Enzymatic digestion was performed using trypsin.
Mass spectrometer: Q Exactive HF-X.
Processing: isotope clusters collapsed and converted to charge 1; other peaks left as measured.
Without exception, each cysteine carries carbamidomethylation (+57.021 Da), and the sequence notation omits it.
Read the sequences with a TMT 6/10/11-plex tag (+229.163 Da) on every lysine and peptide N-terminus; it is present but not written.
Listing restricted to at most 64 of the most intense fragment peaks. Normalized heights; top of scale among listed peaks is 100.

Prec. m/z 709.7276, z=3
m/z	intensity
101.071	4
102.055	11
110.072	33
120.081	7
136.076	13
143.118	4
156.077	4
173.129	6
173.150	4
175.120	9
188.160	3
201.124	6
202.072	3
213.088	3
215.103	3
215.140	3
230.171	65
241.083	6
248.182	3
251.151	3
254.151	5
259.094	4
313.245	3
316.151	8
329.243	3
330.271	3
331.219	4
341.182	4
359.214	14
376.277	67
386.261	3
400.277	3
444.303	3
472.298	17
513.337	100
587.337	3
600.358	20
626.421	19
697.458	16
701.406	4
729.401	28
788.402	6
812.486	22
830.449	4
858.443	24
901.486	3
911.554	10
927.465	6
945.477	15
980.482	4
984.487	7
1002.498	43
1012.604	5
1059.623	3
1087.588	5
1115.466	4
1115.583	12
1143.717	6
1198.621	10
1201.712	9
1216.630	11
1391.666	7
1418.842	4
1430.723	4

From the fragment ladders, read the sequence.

In neutral form, the 3+ precursor at m/z 709.7276 has a mass of 2126.161 Da.

The y series goes from the C-terminus, and its starting value is water plus a proton (19.018):
y1 376.277: +357.259 = K(+229.16)
y2 513.337: +137.060 = H
y3 626.421: +113.084 = L/I
y4 697.458: +71.037 = A
y5 812.486: +115.028 = D
y6 911.554: +99.068 = V
y7 1012.604: +101.050 = T
Beyond the last y ion, up to the whole peptide (MH+): 1114.56 = a gap that this step does not resolve

b fragments, read from the N-terminus, starting with one proton (1.007):
b1 359.214: +358.207 = E with the terminal +229.16
b2 472.298: +113.084 = L/I
b3 600.358: +128.060 = Q
b4 729.401: +129.043 = E
b5 858.443: +129.042 = E
b6 945.477: +87.034 = S
b7 1002.498: +57.021 = G
b8 1115.583: +113.085 = L/I
b9 1216.630: +101.047 = T
b11 1430.723: +214.093 = possibly D + V

The matching sequence is ELQEESGLTVDALHK, which has a calculated mass of 2126.162 Da. Caveat: nothing in these steps tells L from I.

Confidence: confident
Peak identities: y2 at 513.337, y1 at 376.277, cleaved tag at 230.171, b7 at 1002.498, immonium H at 110.072, b4 at 729.401, b5 at 858.443, y5 at 812.486, b3 at 600.358, y3 at 626.421, b2 at 472.298, y4 at 697.458, b6 at 945.477, b1 at 359.214, b8 at 1115.583, immonium E at 102.055, b9 at 1216.630, y6 at 911.554, b9-H2O at 1198.621, internal TVD at 316.151, b7-H2O at 984.487, internal TV-CO at 173.129, b6-H2O at 927.465, internal EE-H2O at 241.083, internal TV at 201.124, y7 at 1012.604, a8 at 1087.588, a5 at 830.449, b11 at 1430.723, immonium Q at 101.071, a4 at 701.406, a1 at 331.219, internal EE at 259.094, a2 at 444.303, internal VD at 215.103, internal LH at 251.151, internal LT at 215.140